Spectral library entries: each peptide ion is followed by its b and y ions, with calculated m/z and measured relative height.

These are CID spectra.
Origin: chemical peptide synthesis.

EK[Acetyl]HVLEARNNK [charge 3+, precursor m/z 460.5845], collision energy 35
147.1128:30 [y1] 300.1554:70 [b2] 301.6721:1000 [y5++] 366.1934:70 [y6++] 375.1987:10 [y3] 389.7083:20 [b6++] 422.7354:220 [y7++] 425.2269:90 [b7++] 437.2143:100 [b3] 472.2696:90 [y8++]
531.2997:40 [y4] 536.2827:30 [b4] 540.7991:480 [y9++] 560.2989:20 [b9++] 602.3369:90 [y5] 617.3204:160 [b10++] 625.8518:60 [y10++] 649.3668:20 [b5] 731.3795:30 [y6] 778.4094:130 [b6]
844.4636:30 [y7]

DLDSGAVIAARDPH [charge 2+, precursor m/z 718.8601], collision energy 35
253.1295:230 [y2] 488.1987:10 [b5] 524.2576:50 [y4] 547.2911:50 [y11++] 559.2358:40 [b6] 595.2947:80 [y5] 604.8046:20 [y12++] 641.3253:20 [b13++] 658.3043:60 [b7] 661.3466:70 [y13++]
666.3318:160 [y6] 771.3883:40 [b8] 779.4158:160 [y7] 842.4254:40 [b9] 878.4843:60 [y8] 913.4625:10 [b10] 949.5214:20 [y9] 1006.5428:10 [y10] 1069.5636:60 [b11] 1184.5906:1000 [b12]
1281.6433:20 [b13]

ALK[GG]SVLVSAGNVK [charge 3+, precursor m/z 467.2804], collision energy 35
147.1128:10 [y1] 185.1284:80 [b2] 244.6450:20 [y5++] 246.1812:20 [y2] 288.1610:250 [y6++] 307.1870:30 [b5++] 337.6952:290 [y7++] 360.2242:30 [y3] 363.7291:190 [b6++] 394.2372:90 [y8++]
413.2633:620 [b7++] 417.2456:740 [y4] 427.2664:60 [b3] 443.7715:30 [y9++] 456.7793:200 [b8++] 487.2875:10 [y10++] 488.2827:410 [y5] 492.2979:300 [b9++] 514.2984:20 [b4] 520.8086:20 [b10++]
575.3148:1000 [y6] 577.8300:50 [b11++] 608.3564:200 [y11++] 613.3668:150 [b5] 627.3643:50 [b12++] 674.3832:220 [y7] 726.4509:360 [b6] 787.4672:40 [y8] 825.5193:100 [b7]

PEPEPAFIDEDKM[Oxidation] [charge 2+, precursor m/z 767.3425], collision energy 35
227.1026:90 [b2] 294.1482:40 [y2] 324.1554:20 [b3] 409.1751:40 [y3] 453.1980:90 [b4] 538.2177:80 [y4] 541.2471:250 [y9++] 621.2878:40 [b6] 653.2447:230 [y5] 654.2949:1000 [y11++]
684.8195:20 [b12++] 718.8162:20 [y12++] 881.4404:130 [b8] 913.3972:110 [y7] 984.4343:20 [y8] 996.4673:80 [b9] 1081.4871:650 [y9] 1125.5099:40 [b10] 1210.5297:20 [y10] 1240.5369:80 [b11]
1307.5824:540 [y11] 1368.6318:40 [b12]

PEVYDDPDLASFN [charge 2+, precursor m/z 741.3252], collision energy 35
280.1292:122 [y2] 326.1711:102 [b3] 367.1612:306 [y3] 438.1983:265 [y4] 489.2344:41 [b4] 551.2824:61 [y5] 604.2613:245 [b5] 666.3093:1000 [y6] 719.2883:653 [b6] 763.3621:551 [y7]
878.3890:224 [y8] 931.3680:102 [b8] 993.4160:102 [y9] 1044.4520:510 [b9] 1115.4891:939 [b10] 1156.4794:122 [y10] 1202.5211:245 [b11] 1349.5896:204 [b12]

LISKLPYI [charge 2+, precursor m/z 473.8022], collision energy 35
227.1754:320 [b2] 295.1652:10 [y2] 314.2074:20 [b3] 360.7182:30 [y6++] 392.2180:80 [y3] 408.2549:110 [b7++] 417.2602:120 [y7++] 442.3024:70 [b4] 505.3021:20 [y4] 555.3865:50 [b5]
633.3970:10 [y5] 652.4392:20 [b6] 720.4291:1000 [y6] 815.5026:140 [b7] 833.5131:20 [y7]

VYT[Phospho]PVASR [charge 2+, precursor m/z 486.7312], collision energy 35
263.1390:40 [b2] 333.1881:20 [y3] 432.2565:10 [y4] 437.1969:1000 [y7++] 444.1530:90 [b3] 529.3093:170 [y5] 710.3233:60 [y6] 711.3113:20 [b6]

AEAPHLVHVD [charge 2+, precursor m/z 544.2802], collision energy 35
201.0870:220 [b2] 233.1132:170 [y2] 253.6215:20 [b5++] 272.1241:180 [b3] 360.1954:580 [y6++] 369.1768:10 [b4] 370.1721:270 [y3] 408.7218:840 [y7++] 428.2272:950 [b8++] 444.2403:940 [y8++]
469.2405:250 [y4] 477.7614:1000 [b9++] 506.2358:110 [b5] 508.7616:150 [y9++] 582.3246:170 [y5] 619.3198:130 [b6] 718.3882:210 [b7] 719.3835:180 [y6] 816.4363:550 [y7] 855.4471:360 [b8]
887.4734:130 [y8]

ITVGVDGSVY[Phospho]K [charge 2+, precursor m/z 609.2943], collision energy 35
215.1390:100 [b2] 371.2289:290 [b4] 374.6493:20 [y6++] 390.1425:90 [y2] 424.1835:20 [y7++] 452.6942:130 [y8++] 470.2973:100 [b5] 489.2109:60 [y3] 502.2285:1000 [y9++] 552.7523:110 [y10++]
576.2429:100 [y4] 585.3243:150 [b6] 633.2643:180 [y5] 642.3457:20 [b7] 729.3777:100 [b8] 748.2913:540 [y6] 828.4462:40 [b9] 847.3597:210 [y7] 904.3812:540 [y8] 1003.4496:430 [y9]
1071.4758:50 [b10] 1104.4973:60 [y10]